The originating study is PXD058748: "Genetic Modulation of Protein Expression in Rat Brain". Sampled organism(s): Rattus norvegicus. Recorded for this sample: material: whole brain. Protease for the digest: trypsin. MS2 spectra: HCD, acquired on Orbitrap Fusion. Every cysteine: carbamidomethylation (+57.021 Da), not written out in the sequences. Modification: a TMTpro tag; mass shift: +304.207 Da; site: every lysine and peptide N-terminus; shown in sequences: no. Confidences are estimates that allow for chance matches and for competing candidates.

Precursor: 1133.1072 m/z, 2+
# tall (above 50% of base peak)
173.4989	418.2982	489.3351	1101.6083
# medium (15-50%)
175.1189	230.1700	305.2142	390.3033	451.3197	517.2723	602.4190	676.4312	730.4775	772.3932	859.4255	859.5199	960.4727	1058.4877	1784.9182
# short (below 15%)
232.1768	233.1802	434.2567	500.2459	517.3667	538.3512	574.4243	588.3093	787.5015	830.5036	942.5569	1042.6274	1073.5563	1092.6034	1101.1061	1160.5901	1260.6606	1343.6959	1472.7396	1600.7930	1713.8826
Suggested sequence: LAIQEM[+15.9949]VSLTSPSAPASSR (confidence 99%)
PTMs: oxidation on M6
Chemical formula: C90[13C]7H166N24[15N]2O33S
Calculated mass: 2264.2007 Da
Precursor error: -0.4 ppm
Share of listed intensity explained: 55%
Cleavages seen: 13 of 18
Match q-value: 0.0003
Residues whose order the peaks leave open: M6-V7, P12-S13, P15-S18
Fragment annotation:
b2+: 489.3351
b1+: 418.2982
whole tag: 305.2142
b3+: 602.4190
a1+: 390.3033
y5+: 517.2723
y8+: 772.3932
b4+: 730.4775
y10+: 960.4727
y9+: 859.4255
b5+: 859.5199
y1+: 175.1189
precursor-CH4SO++: 1101.1061
y5-NH3+: 500.2459
y12+: 1160.5901
y6+: 588.3093
a3+: 574.4243
b6-CH4SO+: 942.5569
y11+: 1073.5563